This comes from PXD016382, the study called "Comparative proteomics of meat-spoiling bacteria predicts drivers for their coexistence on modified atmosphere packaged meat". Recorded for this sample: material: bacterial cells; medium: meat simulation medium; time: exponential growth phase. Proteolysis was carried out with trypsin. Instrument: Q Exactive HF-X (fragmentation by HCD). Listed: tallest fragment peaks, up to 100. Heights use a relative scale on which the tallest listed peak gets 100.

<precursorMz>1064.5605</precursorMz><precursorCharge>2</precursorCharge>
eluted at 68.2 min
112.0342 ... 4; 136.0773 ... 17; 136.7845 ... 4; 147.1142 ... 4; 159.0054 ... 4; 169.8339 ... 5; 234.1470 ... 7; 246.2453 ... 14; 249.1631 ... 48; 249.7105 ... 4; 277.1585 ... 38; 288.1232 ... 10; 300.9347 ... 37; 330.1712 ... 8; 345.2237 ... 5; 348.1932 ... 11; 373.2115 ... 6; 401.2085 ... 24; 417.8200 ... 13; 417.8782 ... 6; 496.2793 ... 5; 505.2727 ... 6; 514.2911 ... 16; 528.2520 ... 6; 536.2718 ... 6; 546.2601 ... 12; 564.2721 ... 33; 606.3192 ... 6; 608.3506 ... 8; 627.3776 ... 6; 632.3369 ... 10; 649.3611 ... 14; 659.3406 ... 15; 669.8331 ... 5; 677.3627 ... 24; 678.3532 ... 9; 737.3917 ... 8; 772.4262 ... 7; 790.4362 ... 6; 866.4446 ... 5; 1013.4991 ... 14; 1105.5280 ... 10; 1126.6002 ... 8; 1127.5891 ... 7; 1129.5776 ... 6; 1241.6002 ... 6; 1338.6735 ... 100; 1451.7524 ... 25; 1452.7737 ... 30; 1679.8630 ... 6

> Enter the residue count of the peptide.
18 residues.

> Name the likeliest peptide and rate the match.
1. YIATDILPDIFEENFISK [0.99]

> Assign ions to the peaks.
1338.6735 = y11, 249.1631 = a2, 277.1585 = b2, 564.2721 = b5, 1451.7524 = y12, 677.3627 = b6, 401.2085 = internal IATD, 136.0773 = Y immonium, 659.3406 = b6-H2O, 1013.4991 = y8, 649.3611 = a6, 546.2601 = b5-H2O, 348.1932 = b3, 288.1232 = internal ATD, 1126.6002 = y9, 737.3917 = y6, 330.1712 = internal TDI, 608.3506 = y5, 234.1470 = y2, 772.4262 = b7-H2O, 1679.8630 = y14, 790.4362 = b7, 1241.6002 = y10, 669.8331 = y11²⁺, 866.4446 = y7, 147.1142 = y1

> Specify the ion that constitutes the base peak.
mz=1338.6735; ion=y11; description=the last 11 residues (PDIFEENFISK), charge 1+

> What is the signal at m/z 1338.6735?
The peak at m/z 1338.6735 is y11: the last 11 residues (PDIFEENFISK), charge 1+.

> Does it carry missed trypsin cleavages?
Count: 0.

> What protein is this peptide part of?
HD domain-containing protein (KII88_01780, A0AB35FXA0, Leuconostoc gelidum), residues 180 to 197.